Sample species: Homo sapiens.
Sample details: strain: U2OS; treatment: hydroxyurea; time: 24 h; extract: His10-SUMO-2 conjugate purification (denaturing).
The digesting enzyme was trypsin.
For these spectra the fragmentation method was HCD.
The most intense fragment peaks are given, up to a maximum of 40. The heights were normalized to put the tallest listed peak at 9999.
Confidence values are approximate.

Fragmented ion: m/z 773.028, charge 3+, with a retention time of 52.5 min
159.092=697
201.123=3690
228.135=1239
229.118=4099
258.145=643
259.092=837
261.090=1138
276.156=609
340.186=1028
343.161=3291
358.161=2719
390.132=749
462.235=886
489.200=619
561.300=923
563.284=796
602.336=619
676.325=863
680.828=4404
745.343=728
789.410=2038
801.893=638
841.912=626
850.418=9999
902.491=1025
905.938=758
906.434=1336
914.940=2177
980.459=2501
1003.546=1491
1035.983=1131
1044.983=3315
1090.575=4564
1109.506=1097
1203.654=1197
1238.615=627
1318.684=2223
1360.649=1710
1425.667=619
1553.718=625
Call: VEEMEPLEPGRDEAATTWEK
ID confidence: very strong
Modifications: none
Elemental formula: C99H153N25O37S
Protein match: Structure-specific endonuclease subunit SLX4 (SLX4, Q8IY92)
Location: 903-922
Order not shown by the fragments: P9-T16, E19-K20
What each peak is:
159.092=697 imm(W)
201.123=3690 a2
228.135=1239 ?
229.118=4099 b2
258.145=643 y2-H2O
259.092=837 internal-EE
261.090=1138 internal-EM
276.156=609 y2
340.186=1028 internal-EPL
343.161=3291 ?
358.161=2719 b3
390.132=749 internal-EEM
462.235=886 y3
489.200=619 b4
561.300=923 ?
563.284=796 y4
602.336=619 ?
676.325=863 ?
680.828=4404 y12^2
745.343=728 y13^2
789.410=2038 ?
801.893=638 y14^2
841.912=626 y15-NH3^2
850.418=9999 y15^2
902.491=1025 ?
905.938=758 y16-H2O^2
906.434=1336 y16-NH3^2
914.940=2177 y16^2
980.459=2501 y17^2
1003.546=1491 ?
1035.983=1131 y18-H2O^2
1044.983=3315 y18^2
1090.575=4564 ?
1109.506=1097 y19^2
1203.654=1197 ?
1238.615=627 ?
1318.684=2223 ?
1360.649=1710 y12
1425.667=619 ?
1553.718=625 ?